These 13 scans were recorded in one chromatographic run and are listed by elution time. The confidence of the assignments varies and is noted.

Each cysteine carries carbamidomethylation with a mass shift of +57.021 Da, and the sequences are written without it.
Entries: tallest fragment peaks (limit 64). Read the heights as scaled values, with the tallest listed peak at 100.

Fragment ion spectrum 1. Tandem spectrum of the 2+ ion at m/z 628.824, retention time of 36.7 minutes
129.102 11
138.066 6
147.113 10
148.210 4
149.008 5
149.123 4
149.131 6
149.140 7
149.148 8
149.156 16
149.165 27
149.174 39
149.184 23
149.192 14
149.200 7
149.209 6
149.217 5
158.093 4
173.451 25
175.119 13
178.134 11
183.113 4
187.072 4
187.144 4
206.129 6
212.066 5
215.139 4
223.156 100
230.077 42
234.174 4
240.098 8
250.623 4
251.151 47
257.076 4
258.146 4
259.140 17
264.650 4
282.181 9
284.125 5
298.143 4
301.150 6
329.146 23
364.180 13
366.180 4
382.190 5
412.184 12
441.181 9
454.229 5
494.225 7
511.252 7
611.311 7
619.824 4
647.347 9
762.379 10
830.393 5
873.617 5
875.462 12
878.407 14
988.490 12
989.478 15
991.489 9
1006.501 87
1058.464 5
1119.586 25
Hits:
1) HIMLDRENTK - 0.99
Modified residues: none
Intensity explained: 44%
From protein: Cytidylyltransferase (spsF, D5RFG0)
Observed mass: 1255.633 Da
Peak labels:
129.102 11 (y1-H2O)
138.066 6 (?)
147.113 10 (y1)
148.210 4 (?)
149.008 5 (?)
149.123 4 (?)
149.131 6 (?)
149.140 7 (?)
149.148 8 (?)
149.156 16 (?)
149.165 27 (?)
149.174 39 (?)
149.184 23 (?)
149.192 14 (?)
149.200 7 (?)
149.209 6 (?)
149.217 5 (?)
158.093 4 (?)
173.451 25 (?)
175.119 13 (?)
178.134 11 (?)
183.113 4 (?)
187.072 4 (?)
187.144 4 (?)
206.129 6 (?)
212.066 5 (?)
215.139 4 (?)
223.156 100 (a2)
230.077 42 (?)
234.174 4 (?)
240.098 8 (?)
250.623 4 (?)
251.151 47 (b2)
257.076 4 (?)
258.146 4 (?)
259.140 17 (?)
264.650 4 (?)
282.181 9 (?)
284.125 5 (?)
298.143 4 (?)
301.150 6 (?)
329.146 23 (?)
364.180 13 (b3-H2O)
366.180 4 (?)
382.190 5 (b3)
412.184 12 (?)
441.181 9 (?)
454.229 5 (?)
494.225 7 (?)
511.252 7 (?)
611.311 7 (?)
619.824 4 (prec-H2O(2+))
647.347 9 (y5)
762.379 10 (y6)
830.393 5 (?)
873.617 5 (?)
875.462 12 (y7)
878.407 14 (?)
988.490 12 (y8-H2O)
989.478 15 (y8-NH3)
991.489 9 (b8-H2O)
1006.501 87 (y8)
1058.464 5 (?)
1119.586 25 (y9)

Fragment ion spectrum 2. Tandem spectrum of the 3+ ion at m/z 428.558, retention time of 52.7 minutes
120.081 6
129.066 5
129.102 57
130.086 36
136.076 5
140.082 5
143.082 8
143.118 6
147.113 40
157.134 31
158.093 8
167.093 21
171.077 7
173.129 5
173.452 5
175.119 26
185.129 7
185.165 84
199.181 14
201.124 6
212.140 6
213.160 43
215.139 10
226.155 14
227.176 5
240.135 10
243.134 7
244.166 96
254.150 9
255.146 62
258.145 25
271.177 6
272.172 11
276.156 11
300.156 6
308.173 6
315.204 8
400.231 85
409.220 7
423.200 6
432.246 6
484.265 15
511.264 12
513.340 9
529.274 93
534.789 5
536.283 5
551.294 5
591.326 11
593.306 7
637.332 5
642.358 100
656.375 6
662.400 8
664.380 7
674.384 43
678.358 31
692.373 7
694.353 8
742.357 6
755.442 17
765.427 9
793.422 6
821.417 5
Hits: unknown
Observed mass: 1282.652 Da

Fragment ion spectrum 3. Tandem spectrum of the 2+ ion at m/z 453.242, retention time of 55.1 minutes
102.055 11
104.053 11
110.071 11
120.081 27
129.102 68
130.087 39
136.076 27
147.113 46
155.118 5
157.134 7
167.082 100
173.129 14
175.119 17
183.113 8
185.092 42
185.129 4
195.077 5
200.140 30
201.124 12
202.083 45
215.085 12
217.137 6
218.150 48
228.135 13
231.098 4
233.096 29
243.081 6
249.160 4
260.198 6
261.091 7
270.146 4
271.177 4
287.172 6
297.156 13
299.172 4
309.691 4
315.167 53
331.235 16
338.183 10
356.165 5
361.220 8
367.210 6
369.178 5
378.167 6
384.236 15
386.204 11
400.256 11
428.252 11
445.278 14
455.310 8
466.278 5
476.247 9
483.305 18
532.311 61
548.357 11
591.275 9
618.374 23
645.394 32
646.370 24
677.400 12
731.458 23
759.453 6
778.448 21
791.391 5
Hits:
1) EMLSNIAK - 0.98
Modified residues: none
Intensity explained: 46%
From protein: 3-deoxy-7-phosphoheptulonate synthase (aroF, D5RB66)
Observed mass: 904.469 Da
Peak labels:
102.055 11 (a1)
104.053 11 (imm M)
110.071 11 (?)
120.081 27 (?)
129.102 68 (y1-H2O)
130.087 39 (y1-NH3)
136.076 27 (?)
147.113 46 (y1)
155.118 5 (?)
157.134 7 (?)
167.082 100 (?)
173.129 14 (?)
175.119 17 (?)
183.113 8 (?)
185.092 42 (?)
185.129 4 (?)
195.077 5 (?)
200.140 30 (y2-H2O)
201.124 12 (y2-NH3)
202.083 45 (?)
215.085 12 (?)
217.137 6 (?)
218.150 48 (y2)
228.135 13 (?)
231.098 4 (?)
233.096 29 (a2)
243.081 6 (b2-H2O)
249.160 4 (?)
260.198 6 (?)
261.091 7 (b2)
270.146 4 (?)
271.177 4 (?)
287.172 6 (?)
297.156 13 (internal LSN-H2O)
299.172 4 (internal NIA)
309.691 4 (?)
315.167 53 (internal LSN)
331.235 16 (y3)
338.183 10 (?)
356.165 5 (b3-H2O)
361.220 8 (?)
367.210 6 (?)
369.178 5 (?)
378.167 6 (?)
384.236 15 (?)
386.204 11 (internal SNIA)
400.256 11 (?)
428.252 11 (y4-NH3)
445.278 14 (y4)
455.310 8 (?)
466.278 5 (?)
476.247 9 (?)
483.305 18 (?)
532.311 61 (y5)
548.357 11 (?)
591.275 9 (?)
618.374 23 (?)
645.394 32 (y6)
646.370 24 (?)
677.400 12 (?)
731.458 23 (?)
759.453 6 (?)
778.448 21 (?)
791.391 5 (?)

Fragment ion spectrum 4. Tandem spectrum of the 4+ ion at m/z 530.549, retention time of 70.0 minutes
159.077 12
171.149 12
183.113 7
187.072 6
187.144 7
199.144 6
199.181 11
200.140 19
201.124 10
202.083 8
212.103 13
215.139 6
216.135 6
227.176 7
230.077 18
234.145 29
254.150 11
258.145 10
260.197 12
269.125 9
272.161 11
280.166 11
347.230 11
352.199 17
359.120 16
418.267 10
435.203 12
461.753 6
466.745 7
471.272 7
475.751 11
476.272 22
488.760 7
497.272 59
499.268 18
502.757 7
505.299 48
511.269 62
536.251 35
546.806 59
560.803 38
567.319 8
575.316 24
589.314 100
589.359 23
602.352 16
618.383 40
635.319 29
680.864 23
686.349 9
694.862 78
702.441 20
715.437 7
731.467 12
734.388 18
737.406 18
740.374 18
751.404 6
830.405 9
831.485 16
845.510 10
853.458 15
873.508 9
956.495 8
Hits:
1) RTHRPTGGSAVGPNIISALSK - 0.99
Modified residues: none
Intensity explained: 49%
From protein: Urocanate reductase (HMPREF0397_1462, D5RE27)
Observed mass: 2118.167 Da
Peak labels:
159.077 12 (internal TG)
171.149 12 (?)
183.113 7 (?)
187.072 6 (?)
187.144 7 (?)
199.144 6 (?)
199.181 11 (internal II-CO)
200.140 19 (?)
201.124 10 (y4-NH3(2+))
202.083 8 (internal GGS)
212.103 13 (internal PN)
215.139 6 (?)
216.135 6 (y2-H2O)
227.176 7 (internal II)
230.077 18 (?)
234.145 29 (y2)
254.150 11 (internal VGP)
258.145 10 (internal SAV)
260.197 12 (?)
269.125 9 (internal GPN)
272.161 11 (internal ISA)
280.166 11 (?)
347.230 11 (y3)
352.199 17 (?)
359.120 16 (?)
418.267 10 (y4)
435.203 12 (?)
461.753 6 (?)
466.745 7 (b9-H2O(2+))
471.272 7 (?)
475.751 11 (b9(2+))
476.272 22 (?)
488.760 7 (?)
497.272 59 (?)
499.268 18 (?)
502.757 7 (b10-NH3(2+))
505.299 48 (y5)
511.269 62 (b10(2+))
536.251 35 (?)
546.806 59 (?)
560.803 38 (b11(2+))
567.319 8 (?)
575.316 24 (?)
589.314 100 (b12(2+))
589.359 23 (?)
602.352 16 (?)
618.383 40 (y6)
635.319 29 (?)
680.864 23 (?)
686.349 9 (b14-NH3(2+))
694.862 78 (b14(2+))
702.441 20 (?)
715.437 7 (?)
731.467 12 (y7)
734.388 18 (?)
737.406 18 (?)
740.374 18 (?)
751.404 6 (b15(2+))
830.405 9 (?)
831.485 16 (?)
845.510 10 (y8)
853.458 15 (?)
873.508 9 (?)
956.495 8 (?)

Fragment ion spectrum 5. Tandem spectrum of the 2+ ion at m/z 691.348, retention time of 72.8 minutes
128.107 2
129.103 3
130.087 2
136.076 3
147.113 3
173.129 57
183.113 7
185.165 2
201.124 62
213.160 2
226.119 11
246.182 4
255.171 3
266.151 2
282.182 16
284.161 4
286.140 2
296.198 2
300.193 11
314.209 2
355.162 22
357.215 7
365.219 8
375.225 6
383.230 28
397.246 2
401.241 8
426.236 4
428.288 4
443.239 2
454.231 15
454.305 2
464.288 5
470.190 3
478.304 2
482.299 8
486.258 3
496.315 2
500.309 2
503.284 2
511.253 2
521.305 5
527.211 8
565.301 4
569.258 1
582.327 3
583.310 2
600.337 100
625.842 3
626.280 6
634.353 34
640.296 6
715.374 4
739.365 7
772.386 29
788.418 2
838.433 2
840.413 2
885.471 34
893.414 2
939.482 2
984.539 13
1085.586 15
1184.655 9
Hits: unassigned
Observed mass: 1380.681 Da

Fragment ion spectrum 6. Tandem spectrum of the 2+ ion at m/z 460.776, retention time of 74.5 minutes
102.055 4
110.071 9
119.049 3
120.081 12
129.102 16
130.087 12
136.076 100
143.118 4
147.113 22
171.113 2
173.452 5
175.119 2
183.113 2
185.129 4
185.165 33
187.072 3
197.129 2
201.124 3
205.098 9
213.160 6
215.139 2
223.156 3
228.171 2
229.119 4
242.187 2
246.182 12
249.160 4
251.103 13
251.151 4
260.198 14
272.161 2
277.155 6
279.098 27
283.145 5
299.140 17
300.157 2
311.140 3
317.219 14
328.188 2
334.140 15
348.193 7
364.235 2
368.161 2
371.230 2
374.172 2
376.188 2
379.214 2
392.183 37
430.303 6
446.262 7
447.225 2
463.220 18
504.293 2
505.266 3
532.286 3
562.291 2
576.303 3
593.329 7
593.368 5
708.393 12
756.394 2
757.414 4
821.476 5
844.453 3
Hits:
1) VLDYLAVK - 0.99
Modified residues: none
Intensity explained: 69%
From protein: Lon protease (lon, Q8RHK0)
Observed mass: 919.537 Da
Peak labels:
102.055 4 (?)
110.071 9 (?)
119.049 3 (?)
120.081 12 (?)
129.102 16 (y1-H2O)
130.087 12 (y1-NH3)
136.076 100 (imm Y)
143.118 4 (internal AV-CO)
147.113 22 (y1)
171.113 2 (internal AV)
173.452 5 (?)
175.119 2 (?)
183.113 2 (?)
185.129 4 (internal LA)
185.165 33 (a2)
187.072 3 (?)
197.129 2 (?)
201.124 3 (internal LD-CO)
205.098 9 (?)
213.160 6 (b2)
215.139 2 (?)
223.156 3 (?)
228.171 2 (y2-H2O)
229.119 4 (internal LD)
242.187 2 (?)
246.182 12 (y2)
249.160 4 (internal YL-CO)
251.103 13 (internal DY-CO)
251.151 4 (?)
260.198 14 (?)
272.161 2 (?)
277.155 6 (internal YL)
279.098 27 (internal DY)
283.145 5 (?)
299.140 17 (?)
300.157 2 (?)
311.140 3 (?)
317.219 14 (y3)
328.188 2 (b3)
334.140 15 (?)
348.193 7 (internal YLA)
364.235 2 (?)
368.161 2 (?)
371.230 2 (?)
374.172 2 (?)
376.188 2 (?)
379.214 2 (?)
392.183 37 (internal LDY)
430.303 6 (y4)
446.262 7 (?)
447.225 2 (?)
463.220 18 (internal DYLA)
504.293 2 (?)
505.266 3 (internal LDYL)
532.286 3 (?)
562.291 2 (?)
576.303 3 (?)
593.329 7 (?)
593.368 5 (y5)
708.393 12 (y6)
756.394 2 (?)
757.414 4 (?)
821.476 5 (y7)
844.453 3 (?)

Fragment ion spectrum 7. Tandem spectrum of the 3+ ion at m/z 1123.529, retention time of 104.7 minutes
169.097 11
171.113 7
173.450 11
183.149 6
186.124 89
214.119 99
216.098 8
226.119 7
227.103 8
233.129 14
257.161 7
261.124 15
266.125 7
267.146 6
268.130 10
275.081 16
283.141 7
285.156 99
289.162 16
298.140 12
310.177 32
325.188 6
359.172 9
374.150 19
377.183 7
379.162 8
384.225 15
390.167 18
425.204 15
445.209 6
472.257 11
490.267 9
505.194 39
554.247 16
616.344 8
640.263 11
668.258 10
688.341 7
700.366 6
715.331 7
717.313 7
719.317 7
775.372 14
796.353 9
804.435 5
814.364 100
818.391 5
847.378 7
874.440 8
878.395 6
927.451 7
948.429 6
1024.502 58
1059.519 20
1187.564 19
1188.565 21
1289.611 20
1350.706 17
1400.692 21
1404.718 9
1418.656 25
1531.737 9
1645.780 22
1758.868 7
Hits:
1) NVAVFDTAFHQTMKPEAFM[Oxidation]YPLPYEDYK - 0.50
2) NVAVFDTAFHQTM[Oxidation]KPEAFMYPLPYEDYK - 0.35
From protein: Acetate kinase (ackA, Q8RED7)
Observed mass: 3367.565 Da
Peak labels for the first candidate:
169.097 11 (?)
171.113 7 (internal VA)
173.450 11 (?)
183.149 6 (?)
186.124 89 (a2)
214.119 99 (b2)
216.098 8 (?)
226.119 7 (?)
227.103 8 (internal PE)
233.129 14 (internal YP-CO)
257.161 7 (a3)
261.124 15 (internal YP)
266.125 7 (internal HQ)
267.146 6 (b3-H2O)
268.130 10 (b3-NH3)
275.081 16 (?)
283.141 7 (?)
285.156 99 (b3)
289.162 16 (?)
298.140 12 (internal PEA)
310.177 32 (y2)
325.188 6 (?)
359.172 9 (?)
374.150 19 (?)
377.183 7 (?)
379.162 8 (?)
384.225 15 (b4)
390.167 18 (internal PYE)
425.204 15 (y3)
445.209 6 (internal PEAF)
472.257 11 (?)
490.267 9 (?)
505.194 39 (internal PYED)
554.247 16 (y4)
616.344 8 (?)
640.263 11 (?)
668.258 10 (internal PYEDY)
688.341 7 (?)
700.366 6 (?)
715.331 7 (internal PLPYED)
717.313 7 (y5)
719.317 7 (?)
775.372 14 (?)
796.353 9 (y6-H2O)
804.435 5 (?)
814.364 100 (y6)
818.391 5 (?)
847.378 7 (?)
874.440 8 (?)
878.395 6 (?)
927.451 7 (y7)
948.429 6 (?)
1024.502 58 (y8)
1059.519 20 (?)
1187.564 19 (y9)
1188.565 21 (y9+i)
1289.611 20 (?)
1350.706 17 (?)
1400.692 21 (?)
1404.718 9 (?)
1418.656 25 (?)
1531.737 9 (?)
1645.780 22 (?)
1758.868 7 (?)

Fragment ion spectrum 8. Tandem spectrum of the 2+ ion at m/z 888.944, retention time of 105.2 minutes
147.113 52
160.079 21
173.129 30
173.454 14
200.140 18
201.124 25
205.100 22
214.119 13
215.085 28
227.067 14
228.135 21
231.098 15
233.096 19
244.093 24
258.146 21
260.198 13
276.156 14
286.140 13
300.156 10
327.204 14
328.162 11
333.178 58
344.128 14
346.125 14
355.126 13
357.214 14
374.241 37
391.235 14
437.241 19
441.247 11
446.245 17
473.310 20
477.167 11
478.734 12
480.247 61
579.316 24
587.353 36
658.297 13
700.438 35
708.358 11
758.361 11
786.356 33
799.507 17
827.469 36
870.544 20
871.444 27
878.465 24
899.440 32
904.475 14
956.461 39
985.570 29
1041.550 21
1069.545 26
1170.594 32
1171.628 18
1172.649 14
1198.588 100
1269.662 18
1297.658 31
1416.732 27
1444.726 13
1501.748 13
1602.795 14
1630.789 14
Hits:
1) [Gln->pyro-Glu]-QREFNQIGLEVFGEK - 0.90
Modified residues: cyclisation to pyroglutamate on the N-terminus
Intensity explained: 51%
From protein: Histidine--tRNA ligase (hisS, Q8RGJ5)
Observed mass: 1775.873 Da
Peak labels:
147.113 52 (y1)
160.079 21 (?)
173.129 30 (?)
173.454 14 (?)
200.140 18 (?)
201.124 25 (?)
205.100 22 (?)
214.119 13 (?)
215.085 28 (?)
227.067 14 (?)
228.135 21 (?)
231.098 15 (?)
233.096 19 (?)
244.093 24 (?)
258.146 21 (y2-H2O)
260.198 13 (?)
276.156 14 (y2)
286.140 13 (?)
300.156 10 (internal GLE)
327.204 14 (?)
328.162 11 (?)
333.178 58 (y3)
344.128 14 (?)
346.125 14 (?)
355.126 13 (?)
357.214 14 (?)
374.241 37 (?)
391.235 14 (?)
437.241 19 (?)
441.247 11 (?)
446.245 17 (?)
473.310 20 (?)
477.167 11 (?)
478.734 12 (b8(2+))
480.247 61 (y4)
579.316 24 (y5)
587.353 36 (?)
658.297 13 (b5)
700.438 35 (?)
708.358 11 (y6)
758.361 11 (a6)
786.356 33 (b6)
799.507 17 (?)
827.469 36 (?)
870.544 20 (?)
871.444 27 (a7)
878.465 24 (y8)
899.440 32 (b7)
904.475 14 (?)
956.461 39 (b8)
985.570 29 (?)
1041.550 21 (a9)
1069.545 26 (b9)
1170.594 32 (a10)
1171.628 18 (?)
1172.649 14 (?)
1198.588 100 (b10)
1269.662 18 (a11)
1297.658 31 (b11)
1416.732 27 (a12)
1444.726 13 (b12)
1501.748 13 (b13)
1602.795 14 (a14)
1630.789 14 (b14)

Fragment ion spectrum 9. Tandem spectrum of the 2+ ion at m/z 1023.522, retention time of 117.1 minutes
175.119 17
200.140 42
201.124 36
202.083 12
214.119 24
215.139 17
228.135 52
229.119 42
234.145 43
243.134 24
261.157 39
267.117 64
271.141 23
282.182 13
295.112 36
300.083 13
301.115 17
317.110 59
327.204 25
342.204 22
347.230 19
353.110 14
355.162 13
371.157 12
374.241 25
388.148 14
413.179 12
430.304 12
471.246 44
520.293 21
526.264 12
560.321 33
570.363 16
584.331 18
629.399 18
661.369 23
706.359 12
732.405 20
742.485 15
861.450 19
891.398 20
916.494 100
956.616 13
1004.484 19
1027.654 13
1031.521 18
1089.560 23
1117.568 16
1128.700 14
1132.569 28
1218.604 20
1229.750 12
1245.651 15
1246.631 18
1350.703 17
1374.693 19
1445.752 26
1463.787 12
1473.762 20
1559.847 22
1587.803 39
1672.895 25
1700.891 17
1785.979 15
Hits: none found
Observed mass: 2045.029 Da
Some peaks fit a peptide that may have been co-isolated: VNGESINLEEVEATWLNK, 2+, precursor 1023.01. Ions: b2 = 214.119 | y2 = 261.157 | b3 = 271.141 | y3 = 374.241 | y4 = 560.321 | y5 = 661.369 | y6 = 732.405 | y7 = 861.450 | y9 = 1089.560 | y10 = 1218.604

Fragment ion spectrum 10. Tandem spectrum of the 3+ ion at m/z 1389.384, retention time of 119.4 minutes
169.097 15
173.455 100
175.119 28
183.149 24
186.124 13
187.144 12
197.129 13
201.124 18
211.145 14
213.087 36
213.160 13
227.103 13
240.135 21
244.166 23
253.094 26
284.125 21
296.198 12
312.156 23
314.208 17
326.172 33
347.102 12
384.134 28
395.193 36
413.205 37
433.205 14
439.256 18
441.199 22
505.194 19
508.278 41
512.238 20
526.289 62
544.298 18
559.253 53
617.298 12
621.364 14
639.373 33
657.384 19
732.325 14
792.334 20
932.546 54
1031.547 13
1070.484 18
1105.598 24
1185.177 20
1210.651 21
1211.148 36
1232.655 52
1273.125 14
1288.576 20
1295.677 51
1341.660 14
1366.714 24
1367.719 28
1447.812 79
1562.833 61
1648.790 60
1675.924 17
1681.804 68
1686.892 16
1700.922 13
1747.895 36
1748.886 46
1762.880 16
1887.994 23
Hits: no confident match
Observed mass: 4165.130 Da

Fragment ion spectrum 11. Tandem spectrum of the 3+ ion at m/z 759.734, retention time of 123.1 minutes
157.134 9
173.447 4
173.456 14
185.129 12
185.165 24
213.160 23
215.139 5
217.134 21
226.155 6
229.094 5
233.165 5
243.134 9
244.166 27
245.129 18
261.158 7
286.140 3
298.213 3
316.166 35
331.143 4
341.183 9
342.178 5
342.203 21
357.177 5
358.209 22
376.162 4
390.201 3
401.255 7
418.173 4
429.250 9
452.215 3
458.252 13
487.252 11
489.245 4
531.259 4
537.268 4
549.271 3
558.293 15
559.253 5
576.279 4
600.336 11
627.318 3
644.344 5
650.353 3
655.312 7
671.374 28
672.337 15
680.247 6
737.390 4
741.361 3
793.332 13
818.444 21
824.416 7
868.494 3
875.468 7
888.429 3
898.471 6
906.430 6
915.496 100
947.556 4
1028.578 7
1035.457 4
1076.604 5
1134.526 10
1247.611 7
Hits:
1) KIPATNLECLAEISSIFENK - 0.80
2) something unlisted - 0.20
Observed mass: 2276.180 Da
Peak labels:
157.134 9 (?)
173.447 4 (?)
173.456 14 (?)
185.129 12 (?)
185.165 24 (?)
213.160 23 (?)
215.139 5 (?)
217.134 21 (?)
226.155 6 (?)
229.094 5 (?)
233.165 5 (?)
243.134 9 (?)
244.166 27 (?)
245.129 18 (?)
261.158 7 (y2)
286.140 3 (?)
298.213 3 (?)
316.166 35 (?)
331.143 4 (?)
341.183 9 (?)
342.178 5 (?)
342.203 21 (?)
357.177 5 (?)
358.209 22 (?)
376.162 4 (?)
390.201 3 (y3)
401.255 7 (?)
418.173 4 (?)
429.250 9 (?)
452.215 3 (?)
458.252 13 (?)
487.252 11 (?)
489.245 4 (?)
531.259 4 (?)
537.268 4 (y4)
549.271 3 (?)
558.293 15 (?)
559.253 5 (?)
576.279 4 (?)
600.336 11 (?)
627.318 3 (?)
644.344 5 (?)
650.353 3 (y5)
655.312 7 (?)
671.374 28 (?)
672.337 15 (?)
680.247 6 (?)
737.390 4 (y6)
741.361 3 (?)
793.332 13 (?)
818.444 21 (?)
824.416 7 (y7)
868.494 3 (?)
875.468 7 (?)
888.429 3 (?)
898.471 6 (?)
906.430 6 (?)
915.496 100 (?)
947.556 4 (?)
1028.578 7 (?)
1035.457 4 (?)
1076.604 5 (?)
1134.526 10 (?)
1247.611 7 (?)
Probable second peptide in the scan: VLEIGCSFGGNIIPFALENPK, 3+, precursor 759.07. Ions: b2 = 213.160 | y2 = 244.166 | b3 = 342.203 | y3 = 358.209 | y4 = 487.252 | y5 = 600.336 | y6 = 671.374 | b6 = 672.337 | y7 = 818.444 | y8 = 915.496 | y9 = 1028.578 | b11 = 1134.526 | b12 = 1247.611

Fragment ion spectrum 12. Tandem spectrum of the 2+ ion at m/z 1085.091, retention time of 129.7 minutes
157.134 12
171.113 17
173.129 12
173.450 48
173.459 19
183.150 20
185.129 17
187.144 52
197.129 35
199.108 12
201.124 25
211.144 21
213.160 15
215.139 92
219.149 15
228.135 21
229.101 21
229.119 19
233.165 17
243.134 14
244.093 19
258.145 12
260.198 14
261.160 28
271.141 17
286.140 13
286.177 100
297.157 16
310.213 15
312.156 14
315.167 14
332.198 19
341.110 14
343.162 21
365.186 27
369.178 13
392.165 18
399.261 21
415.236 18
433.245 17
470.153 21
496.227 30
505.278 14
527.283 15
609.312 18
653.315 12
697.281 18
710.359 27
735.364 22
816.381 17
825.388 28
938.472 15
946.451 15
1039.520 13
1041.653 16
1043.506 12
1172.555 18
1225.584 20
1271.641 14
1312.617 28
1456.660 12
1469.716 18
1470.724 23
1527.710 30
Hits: unidentified
Observed mass: 2168.167 Da

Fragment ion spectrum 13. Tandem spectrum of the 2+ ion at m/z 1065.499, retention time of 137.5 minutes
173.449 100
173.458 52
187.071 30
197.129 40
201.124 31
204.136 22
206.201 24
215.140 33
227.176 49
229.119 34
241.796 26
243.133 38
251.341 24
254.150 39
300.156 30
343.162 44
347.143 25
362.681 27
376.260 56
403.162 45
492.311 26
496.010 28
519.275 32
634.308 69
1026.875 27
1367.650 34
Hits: no confident match
Observed mass: 2128.983 Da

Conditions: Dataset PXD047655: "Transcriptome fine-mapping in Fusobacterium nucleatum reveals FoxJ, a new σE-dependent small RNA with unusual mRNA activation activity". The origin of the sample is Fusobacterium nucleatum subsp. nucleatum ATCC 23726. Sample details: strain: ATCC 23726; material: cells; genome: NZ_CP028109.1. enzyme=trypsin. Fragment spectra were generated by HCD and measured on Orbitrap Fusion.